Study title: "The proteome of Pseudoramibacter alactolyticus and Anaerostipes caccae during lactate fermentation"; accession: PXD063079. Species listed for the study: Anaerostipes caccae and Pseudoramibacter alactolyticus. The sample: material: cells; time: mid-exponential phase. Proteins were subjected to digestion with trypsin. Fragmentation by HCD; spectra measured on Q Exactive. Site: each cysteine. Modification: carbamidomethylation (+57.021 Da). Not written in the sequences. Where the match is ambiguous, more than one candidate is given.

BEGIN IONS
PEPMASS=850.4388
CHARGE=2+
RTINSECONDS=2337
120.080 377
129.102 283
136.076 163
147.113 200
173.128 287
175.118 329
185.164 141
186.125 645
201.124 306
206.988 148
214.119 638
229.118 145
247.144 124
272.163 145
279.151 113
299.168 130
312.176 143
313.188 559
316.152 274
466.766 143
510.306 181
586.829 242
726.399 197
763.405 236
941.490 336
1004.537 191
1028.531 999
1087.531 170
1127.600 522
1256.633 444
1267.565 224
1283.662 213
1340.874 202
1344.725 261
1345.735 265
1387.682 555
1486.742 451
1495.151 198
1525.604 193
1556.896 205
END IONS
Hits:
- NVVMEVSSQGLMLHR: 99%
Modifications: none; Mass error: +5.0 ppm; Matched intensity: 58%; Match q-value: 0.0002; Protein match: UDP-N-acetylmuramoyl-L-alanyl-D-glutamate--2,6-diaminopimelate ligase (murE, B0ME97); Residues: 173-187; Observed mass: 1698.863 Da; Residues the ladder does not order: N1-V2, S8-Q9, G10-L13
Fragment ions:
y_9	1028.531
a_2	186.125
b_2	214.119
b_3	313.188
y_12	1387.682
y_10	1127.600
y_13	1486.742
y_11	1256.633
y_8	941.490
y_1	175.118
int. EV-CO	201.124
int. EVS	316.152
y_6	726.399
int. EV	229.118
y_2	312.176
int. QGL	299.168